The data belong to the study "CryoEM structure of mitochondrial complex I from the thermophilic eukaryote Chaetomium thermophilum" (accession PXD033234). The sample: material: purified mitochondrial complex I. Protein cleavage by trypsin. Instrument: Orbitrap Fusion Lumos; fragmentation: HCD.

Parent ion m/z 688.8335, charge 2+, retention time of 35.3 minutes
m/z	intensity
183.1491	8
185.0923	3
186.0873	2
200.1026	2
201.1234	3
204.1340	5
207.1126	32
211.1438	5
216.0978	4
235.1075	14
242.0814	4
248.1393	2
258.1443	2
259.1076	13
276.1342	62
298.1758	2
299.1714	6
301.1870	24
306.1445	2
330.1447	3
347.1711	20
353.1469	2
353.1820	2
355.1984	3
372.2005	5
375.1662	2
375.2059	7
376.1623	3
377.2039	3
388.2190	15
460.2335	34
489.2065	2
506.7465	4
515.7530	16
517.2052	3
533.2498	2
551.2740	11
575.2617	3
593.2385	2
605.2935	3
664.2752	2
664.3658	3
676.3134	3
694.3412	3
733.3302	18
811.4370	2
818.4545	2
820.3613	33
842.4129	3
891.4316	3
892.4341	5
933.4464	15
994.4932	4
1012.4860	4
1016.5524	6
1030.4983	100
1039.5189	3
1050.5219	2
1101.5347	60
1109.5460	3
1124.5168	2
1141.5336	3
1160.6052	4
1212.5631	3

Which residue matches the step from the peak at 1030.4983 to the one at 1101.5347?
Here the gap is 71.0364, a match for alanine (A) with its residue mass of 71.0371.

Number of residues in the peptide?
13 amino acid residues.

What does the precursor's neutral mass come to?
1375.652 Da, where the mass equals 2 times (m/z − 1.00728).

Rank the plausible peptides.
FQAPLSGTDGPMR
ID confidence: 99%

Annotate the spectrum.
1030.4983 y10, 276.1342 b2, 1101.5347 y11, 460.2335 y4, 820.3613 y8, 347.1711 b3, 733.3302 y7, 515.7530 y10^2, 933.4464 y9, 259.1076 b2-17, 551.2740 y11^2, 183.1491 int(PL-28), 211.1438 int(PL), 506.7465 y10-18^2, 1012.4860 y10-18, 201.1234 int(LS), 676.3134 y6, 330.1447 b3-17, 1212.5631 y12-17, 355.1984 int(PLSG), 575.2617 y5, 298.1758 int(PLS), 200.1026 int(QA), 248.1393 a2, 258.1443 int(LSG)

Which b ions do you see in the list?
b2 and b3.